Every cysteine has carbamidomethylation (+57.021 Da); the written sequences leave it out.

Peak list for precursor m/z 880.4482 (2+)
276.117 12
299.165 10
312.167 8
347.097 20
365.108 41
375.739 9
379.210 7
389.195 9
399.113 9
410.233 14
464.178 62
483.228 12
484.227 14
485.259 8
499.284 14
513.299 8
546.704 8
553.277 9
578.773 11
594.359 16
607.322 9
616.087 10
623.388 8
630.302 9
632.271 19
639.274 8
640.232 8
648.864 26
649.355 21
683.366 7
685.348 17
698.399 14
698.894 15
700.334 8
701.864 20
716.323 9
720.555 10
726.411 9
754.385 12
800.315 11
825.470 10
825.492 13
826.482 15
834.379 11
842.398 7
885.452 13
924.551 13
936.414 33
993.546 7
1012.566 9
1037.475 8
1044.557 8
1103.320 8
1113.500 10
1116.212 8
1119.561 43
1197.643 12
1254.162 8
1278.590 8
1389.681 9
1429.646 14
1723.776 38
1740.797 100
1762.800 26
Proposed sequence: VAAVSAIGGVVSDAVVCGE
Estimated probability: 0.90
Elemental formula: C74H126N20O27S | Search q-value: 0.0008 | Source protein: Feruloyl-CoA synthetase (CCNA_00395, A0A0H3C4G9) | Residues: 480-498 | Taxon: Caulobacter vibrioides | Observed mass: 1758.882 Da | Order not fixed by the main ion series: V1-A6, I7-G9, S12-A14, C17-E19
Marked peaks: y3 = 365.108; y4 = 464.178; b6 = 499.284; b9 = 726.411; b11 = 924.551; b14 = 1197.643; y3-H2O = 347.097; b5-H2O = 410.233; b7-H2O = 594.359

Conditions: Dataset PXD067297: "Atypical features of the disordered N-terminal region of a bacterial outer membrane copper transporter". The sample originates from Caulobacter vibrioides NA1000. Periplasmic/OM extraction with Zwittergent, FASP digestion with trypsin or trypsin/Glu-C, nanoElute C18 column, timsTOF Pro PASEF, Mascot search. Experimental condition: strain: NA1000; medium: PYE. The enzyme used for digestion was trypsin. Instrument for these spectra: timsTOF Pro.